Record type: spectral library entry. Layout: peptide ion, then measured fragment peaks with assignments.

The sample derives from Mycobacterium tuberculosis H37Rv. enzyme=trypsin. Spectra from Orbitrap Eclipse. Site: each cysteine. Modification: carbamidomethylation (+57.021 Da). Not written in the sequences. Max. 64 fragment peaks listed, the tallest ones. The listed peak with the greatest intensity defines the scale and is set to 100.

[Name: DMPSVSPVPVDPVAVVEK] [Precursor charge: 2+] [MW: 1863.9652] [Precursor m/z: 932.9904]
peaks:
[157.097,10]
[167.081,28]
[169.134,14]
[185.092,31]
[187.072,8]
[197.128,11]
[219.080,16] a2
[247.075,13] b2
[256.166,10]
[266.150,52] int. PSV-H2O
[284.161,25] int. PSV
[285.158,10]
[297.156,12]
[300.156,11]
[312.156,20] int. PVD
[343.198,8]
[345.213,16]
[353.182,32]
[363.181,14]
[367.235,14] int. PVAV
[371.193,45] int. PSVS
[375.224,14] y3
[398.240,10]
[401.204,8]
[413.149,23] b4-H2O
[466.301,9] int. PVAVV
[480.282,9]
[482.263,9]
[493.278,9]
[497.309,12]
[508.278,16] int. PVPVD
[512.219,19] b5-H2O
[526.804,21] y10++
[545.332,11] y5
[567.315,16] int. PSVSPV
[617.265,9] b6
[678.383,23]
[741.452,86] y7
[777.452,15]
[794.479,16]
[795.338,10]
[809.957,11] y16++
[856.477,18] y8
[869.485,10]
[874.504,8]
[879.430,14]
[880.425,15]
[978.492,20]
[980.426,15]
[1051.445,24]
[1052.599,100] y10
[1077.556,10]
[1078.559,20]
[1122.485,14]
[1151.668,9] y11
[1189.607,8]
[1206.584,14]
[1207.602,31]
[1223.536,15]
[1248.720,91] y12
[1335.751,52] y13
[1377.694,13]
[1395.614,9]
[1464.743,11]
Probability correct: 99%

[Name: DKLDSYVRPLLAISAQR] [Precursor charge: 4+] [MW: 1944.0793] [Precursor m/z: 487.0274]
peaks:
[120.081,3]
[129.102,10]
[131.081,4]
[136.076,3] imm(Y)
[157.134,3]
[175.119,9] y1
[181.668,3]
[183.149,2] int. PL-CO
[199.181,3] int. LL-CO
[209.092,4]
[211.145,2] int. PL
[226.119,11] b2-H2O
[227.175,3] int. LL
[231.127,4] y4++
[244.130,7] b2
[268.140,2]
[269.125,3]
[270.182,2]
[285.064,4]
[286.151,6] y2-NH3
[287.670,2] y5++
[303.178,10] y2
[329.218,2] a3
[339.203,4] b3-H2O
[356.218,3]
[357.213,7] b3
[374.215,18] y3
[443.236,3] y4-H2O
[444.222,3] y4-NH3
[461.247,100] y4
[472.238,5] b4
[489.257,4] b8++
[537.782,5] b9++
[559.272,2] b5
[574.330,18] y5
[580.326,11]
[594.325,26] b10++
[628.354,2]
[628.868,2]
[629.372,3]
[636.867,8]
[641.862,2] b11-H2O++
[645.367,9] y6
[650.866,22] b11++
[672.387,6]
[677.375,2] b12-H2O++
[677.877,2] b12-NH3++
[686.385,21] b12++
[716.404,2]
[813.492,2]
[829.485,3]
[831.436,4]
[900.525,5]
[916.521,4]
[944.515,9]
[977.504,3] b8
[987.559,3]
[1015.553,11]
[1029.602,3]
[1057.599,6]
[1058.582,2]
[1100.638,4]
[1128.635,11]
[1187.630,3] b10
Probability correct: 99%

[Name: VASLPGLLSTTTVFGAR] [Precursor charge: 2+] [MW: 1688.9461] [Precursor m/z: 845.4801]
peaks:
[120.081,7] imm(F)
[143.118,8] a2
[155.081,9] int. PG
[171.112,16] b2
[173.128,5]
[175.119,7] y1
[181.666,11]
[203.139,16]
[238.119,19]
[240.134,31] b3-H2O
[245.128,6]
[256.129,7]
[258.144,31] b3
[268.165,21] int. LPG
[303.177,5] y3
[325.224,6]
[327.205,8]
[337.188,12]
[343.234,7]
[353.218,10] b4-H2O
[355.198,8] int. SLPG
[369.176,5]
[381.250,10] int. LPGL
[385.210,8]
[387.189,8]
[450.265,6]
[457.204,8]
[458.214,6]
[469.288,6]
[475.220,18]
[540.286,7]
[557.305,18]
[626.306,7]
[628.359,7]
[638.353,8]
[639.360,11]
[640.353,7]
[643.310,6]
[644.314,10]
[656.362,17]
[657.365,21]
[660.371,31] y13++
[712.334,10]
[713.339,13]
[731.351,7]
[732.345,7]
[751.412,8] y7
[811.395,5]
[812.404,11]
[830.416,9]
[852.457,14] y8
[903.480,6]
[939.491,48] y9
[943.495,6]
[1031.534,5]
[1032.535,11]
[1033.544,14]
[1052.574,35] y10
[1113.555,5]
[1131.583,8]
[1132.577,12]
[1165.649,8] y11
[1222.679,17] y12
[1319.733,100] y13
Probability correct: 99%